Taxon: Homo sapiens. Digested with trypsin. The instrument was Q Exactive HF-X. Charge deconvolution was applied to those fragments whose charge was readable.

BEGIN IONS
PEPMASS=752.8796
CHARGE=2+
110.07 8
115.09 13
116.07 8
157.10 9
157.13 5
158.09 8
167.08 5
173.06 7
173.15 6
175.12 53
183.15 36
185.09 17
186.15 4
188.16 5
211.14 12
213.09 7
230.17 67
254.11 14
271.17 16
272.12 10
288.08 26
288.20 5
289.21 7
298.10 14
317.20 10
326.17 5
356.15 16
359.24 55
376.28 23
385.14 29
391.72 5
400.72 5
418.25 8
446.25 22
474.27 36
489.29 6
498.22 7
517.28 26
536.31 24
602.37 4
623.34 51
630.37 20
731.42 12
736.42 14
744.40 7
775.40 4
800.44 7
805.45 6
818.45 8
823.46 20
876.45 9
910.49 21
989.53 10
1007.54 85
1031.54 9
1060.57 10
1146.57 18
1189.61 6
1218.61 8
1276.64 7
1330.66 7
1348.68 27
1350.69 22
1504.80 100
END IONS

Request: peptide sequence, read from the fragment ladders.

Given a precursor m/z of 752.8796 and a charge of 2+, the neutral mass equals 1503.745 Da.

y series, C-terminal end first, starting from the mass of water plus a proton (19.018):
y1 376.28: +357.26 = K(+229.16)
y2 536.31: +160.03 = C(+57.02)
y3 623.34: +87.03 = S
y4 736.42: +113.08 = L/I
y5 823.46: +87.04 = S
y6 910.49: +87.03 = S
y7 1007.54: +97.05 = P
Between the last y ion and the whole peptide (MH+): 497.21 = unidentified residues

b series, N-terminal end first, starting from the mass of a proton (1.007):
b2 173.06: +172.05 = possibly D + G
b3 288.08: +115.02 = D
b4 385.14: +97.06 = P
b5 498.22: +113.08 = L/I

Partial sequence: {172.05}DPLPSSLSC[+57.0215]K[+229.1629]. I and L are not distinguished.

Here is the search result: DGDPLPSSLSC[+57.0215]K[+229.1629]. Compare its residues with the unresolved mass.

172.05 Da is DG, whose residues add up to 172.048.
Whole peptide: calculated 1503.744 Da, measured 1503.745.

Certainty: 99%
Annotation: 1007.54 y7 | 230.17 cleaved tag | 623.34 y3 | 385.14 b4 | 288.08 b3 | 536.31 y2 | 376.28 y1 | 910.49 y6 | 823.46 y5 | 254.11 internal PSS-H2O | 736.42 y4 | 989.53 y7-H2O | 272.12 internal PSS | 173.06 b2 | 498.22 b5 | 805.45 y5-H2O | 326.17 internal DPL